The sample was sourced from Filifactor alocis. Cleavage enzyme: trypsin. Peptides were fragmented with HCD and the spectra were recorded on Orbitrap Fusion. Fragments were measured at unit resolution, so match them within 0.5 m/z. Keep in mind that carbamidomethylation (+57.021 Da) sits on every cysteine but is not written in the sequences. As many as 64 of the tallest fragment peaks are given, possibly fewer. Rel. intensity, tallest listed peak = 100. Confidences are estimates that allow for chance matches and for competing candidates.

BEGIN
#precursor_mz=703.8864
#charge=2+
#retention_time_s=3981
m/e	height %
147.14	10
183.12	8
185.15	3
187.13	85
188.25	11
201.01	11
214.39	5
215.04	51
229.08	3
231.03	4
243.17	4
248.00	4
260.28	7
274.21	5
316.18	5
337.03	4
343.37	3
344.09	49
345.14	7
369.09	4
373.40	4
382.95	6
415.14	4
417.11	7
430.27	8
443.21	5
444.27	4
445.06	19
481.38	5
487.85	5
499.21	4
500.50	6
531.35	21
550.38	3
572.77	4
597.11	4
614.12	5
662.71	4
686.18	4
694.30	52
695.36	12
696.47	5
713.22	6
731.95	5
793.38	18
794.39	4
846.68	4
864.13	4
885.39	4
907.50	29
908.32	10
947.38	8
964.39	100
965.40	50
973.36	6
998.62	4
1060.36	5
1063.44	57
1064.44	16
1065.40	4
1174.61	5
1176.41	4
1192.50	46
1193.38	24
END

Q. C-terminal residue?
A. It is arginine (R).

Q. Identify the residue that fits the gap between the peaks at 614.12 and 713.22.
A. With a residue mass of 99.07, valine (V) matches the gap of 99.10.

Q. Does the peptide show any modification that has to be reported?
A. No, none.

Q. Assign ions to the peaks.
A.
- y2 +VR, 274.21
- y4 +GV, 430.27
- y5 +T, 531.35
- y6 +Y, 694.30
- y7 +V, 793.38
- y8 +N, 907.50
- y9 +G, 964.39
- y10 +V, 1063.44
- y11 +E, 1192.50
- b2 +TL, 215.04
- b3 +E, 344.09
- b4 +V, 443.21
- b6 +GN, 614.12
- b7 +V, 713.22
- y9-NH3, 947.38
- y11-H2O, 1174.61
- a2, 187.13
- a3, 316.18
- a4, 415.14
- y6 iso1, 695.36
- y7 iso1, 794.39
- y8 iso1, 908.32
- y9 iso1, 965.40
- y10 iso1, 1064.44
- y11 iso1, 1193.38

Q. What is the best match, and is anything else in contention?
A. TLEVGNVYTGVVR - 99%

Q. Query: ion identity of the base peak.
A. That peak, m/z 964.39, is y9: the last 9 residues (GNVYTGVVR), charge 1+.

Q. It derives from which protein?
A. S1 RNA binding domain protein (HMPREF0389_01731, E8RKC9), residues 185 to 197.